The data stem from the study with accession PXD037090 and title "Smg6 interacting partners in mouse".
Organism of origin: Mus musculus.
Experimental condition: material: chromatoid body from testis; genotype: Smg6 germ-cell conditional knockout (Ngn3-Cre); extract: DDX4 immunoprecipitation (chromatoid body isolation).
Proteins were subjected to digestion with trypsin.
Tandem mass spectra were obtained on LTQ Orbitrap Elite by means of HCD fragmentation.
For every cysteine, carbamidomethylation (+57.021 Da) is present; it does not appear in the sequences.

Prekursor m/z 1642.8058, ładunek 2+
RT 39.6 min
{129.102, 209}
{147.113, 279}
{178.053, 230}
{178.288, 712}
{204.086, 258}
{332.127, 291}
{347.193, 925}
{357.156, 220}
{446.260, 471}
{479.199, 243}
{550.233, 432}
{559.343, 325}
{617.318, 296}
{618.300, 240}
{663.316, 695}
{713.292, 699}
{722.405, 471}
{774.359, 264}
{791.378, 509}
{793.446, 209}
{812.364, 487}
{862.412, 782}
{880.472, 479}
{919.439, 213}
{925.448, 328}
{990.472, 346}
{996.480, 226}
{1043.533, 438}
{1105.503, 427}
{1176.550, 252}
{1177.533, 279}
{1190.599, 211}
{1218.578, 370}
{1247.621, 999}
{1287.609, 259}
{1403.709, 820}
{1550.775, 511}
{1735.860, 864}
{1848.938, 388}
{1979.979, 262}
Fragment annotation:
147.113: y1 +K
347.193: y3 +AE
446.260: y4 +V
559.343: y5 +L
722.405: y6 +Y
793.446: y7 +A
880.472: y8 +S
1043.533: y9 +Y
1190.599: y10 +F
1247.621: y11 +G
1403.709: y13 +GV
1550.775: y14 +F
1735.860: y16 +GQ
1848.938: y17 +I
1979.979: y18 +M
479.199: b4
550.233: b5 +A
663.316: b6 +L
791.378: b7 +Q
862.412: b8 +A
919.439: b9 +G
990.472: b10 +A
1105.503: b11 +D
1218.578: b12 +I
129.102: y1-H2O
774.359: b7-NH3
1287.609: b13-H2O
332.127: int MEA
Ranked matches: {"AFMEALQAGADISMIGQFGVGFYSAYLVAEK": "99%"}
Formula: C151H226N34O44S2 | Calculated monoisotopic mass: 3283.5934 Da | Precursor error: +1.1 ppm | Explained intensity: 75% | Backbone bonds with an ion: 24 of 30